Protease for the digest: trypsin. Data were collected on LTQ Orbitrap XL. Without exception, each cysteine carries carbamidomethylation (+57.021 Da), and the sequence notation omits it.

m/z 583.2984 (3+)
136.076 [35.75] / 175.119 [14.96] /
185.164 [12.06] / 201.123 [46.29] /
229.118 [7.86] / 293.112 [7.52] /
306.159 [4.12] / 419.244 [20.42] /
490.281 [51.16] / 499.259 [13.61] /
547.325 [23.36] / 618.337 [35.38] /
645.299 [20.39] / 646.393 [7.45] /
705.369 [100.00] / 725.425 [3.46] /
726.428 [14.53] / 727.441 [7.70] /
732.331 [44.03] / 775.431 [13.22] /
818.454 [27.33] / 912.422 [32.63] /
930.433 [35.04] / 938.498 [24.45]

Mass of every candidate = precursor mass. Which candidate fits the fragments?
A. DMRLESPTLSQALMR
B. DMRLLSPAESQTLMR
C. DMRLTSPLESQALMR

DMRLESPTLSQALMR (A). b and y ions that find a matching peak: 10 for A, 3 for B and 6 for C.

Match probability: 99%
Peak labels: {"y1": 175.119, "y2": 306.159, "y3": 419.244, "y4": 490.281, "y5": 618.337, "y6": 705.369, "y7": 818.454, "b5": 645.299, "b6": 732.331, "b8": 930.433, "b8-H2O": 912.422, "int. LS": 201.123}